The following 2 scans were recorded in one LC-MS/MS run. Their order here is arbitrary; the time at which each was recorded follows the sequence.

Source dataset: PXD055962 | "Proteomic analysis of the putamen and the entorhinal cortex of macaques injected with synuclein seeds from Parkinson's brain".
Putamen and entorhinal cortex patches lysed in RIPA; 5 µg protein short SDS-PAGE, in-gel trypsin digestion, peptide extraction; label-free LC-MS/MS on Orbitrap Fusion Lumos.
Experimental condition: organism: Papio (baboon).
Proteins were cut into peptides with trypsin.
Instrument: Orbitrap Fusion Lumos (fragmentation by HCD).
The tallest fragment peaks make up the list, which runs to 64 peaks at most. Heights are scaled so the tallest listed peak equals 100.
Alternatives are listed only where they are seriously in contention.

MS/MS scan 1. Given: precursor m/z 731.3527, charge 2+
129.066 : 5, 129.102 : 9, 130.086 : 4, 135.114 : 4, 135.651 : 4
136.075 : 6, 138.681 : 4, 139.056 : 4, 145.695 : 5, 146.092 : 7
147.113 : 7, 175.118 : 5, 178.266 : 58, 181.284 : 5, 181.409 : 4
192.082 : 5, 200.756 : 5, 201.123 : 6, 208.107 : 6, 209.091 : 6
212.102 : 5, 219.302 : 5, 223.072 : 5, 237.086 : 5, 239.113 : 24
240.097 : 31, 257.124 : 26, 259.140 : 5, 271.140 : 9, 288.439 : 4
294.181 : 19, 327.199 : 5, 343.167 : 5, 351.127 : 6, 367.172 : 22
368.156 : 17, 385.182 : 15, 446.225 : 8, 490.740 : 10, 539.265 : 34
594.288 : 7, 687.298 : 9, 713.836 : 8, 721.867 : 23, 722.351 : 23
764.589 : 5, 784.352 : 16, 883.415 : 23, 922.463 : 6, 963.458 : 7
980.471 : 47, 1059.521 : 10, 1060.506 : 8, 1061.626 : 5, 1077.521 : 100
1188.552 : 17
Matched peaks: y1 +K at 147.113, y2 +F at 294.181, y7 at 883.415, y8 +P at 980.471, y8^2+ at 490.740, y9 +P at 1077.521, y9^2+ at 539.265, b2 +QQ at 257.124, b3 +Q at 385.182, y1-18 at 129.102, y1-17 at 130.086, y9-18 at 1059.521, y9-17 at 1060.506, y10-17 at 1188.552, y10-18^2+ at 594.288, b2-18 at 239.113, b2-17 at 240.097, b3-18 at 367.172, b3-17 at 368.156, p-18^2+ at 722.351, internal PPETFD at 687.298
Proposed sequence: QQQPPPETFDFK
Confidence in the match: high
Elution time: 45.1 minutes

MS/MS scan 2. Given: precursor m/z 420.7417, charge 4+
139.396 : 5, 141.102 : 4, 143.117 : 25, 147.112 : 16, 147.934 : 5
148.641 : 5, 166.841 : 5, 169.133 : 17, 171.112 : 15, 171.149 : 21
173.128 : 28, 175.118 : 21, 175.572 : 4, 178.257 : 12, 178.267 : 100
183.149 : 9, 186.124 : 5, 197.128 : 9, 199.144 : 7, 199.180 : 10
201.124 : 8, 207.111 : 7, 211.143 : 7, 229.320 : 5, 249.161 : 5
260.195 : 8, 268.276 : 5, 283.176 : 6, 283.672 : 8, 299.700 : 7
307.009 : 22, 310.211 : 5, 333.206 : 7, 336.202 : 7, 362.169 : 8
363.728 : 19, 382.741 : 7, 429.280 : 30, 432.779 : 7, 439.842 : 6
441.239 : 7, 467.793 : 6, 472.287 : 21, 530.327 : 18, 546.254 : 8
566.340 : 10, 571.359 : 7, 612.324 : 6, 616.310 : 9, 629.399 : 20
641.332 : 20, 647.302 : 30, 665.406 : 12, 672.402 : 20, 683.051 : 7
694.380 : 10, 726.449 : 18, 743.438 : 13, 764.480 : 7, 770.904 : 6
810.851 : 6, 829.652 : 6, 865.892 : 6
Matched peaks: y1 +K at 147.112, y4 +PGK at 429.280, y5 +H at 566.340, y5^2+ at 283.672, y6 +V at 665.406, y6^2+ at 333.206, y7 +V at 764.480, y7^2+ at 382.741, y9^2+ +AV at 467.793, b3 +TPY at 362.169, b6 +LGD at 647.302, a2 at 171.112, internal PGK at 283.176, internal VVH at 336.202, internal PYLGD at 546.254
Proposed sequence: TPYLGDVAVVVHPGKK
Confidence in the match: high
Apparently also in the isolation window: IPVIIER/2 at m/z 420.27, with y1 at 175.118, b2 at 211.143, b3 at 310.211, y4 at 530.327, y5 at 629.399, y6 at 726.449
Elution time: 43.2 minutes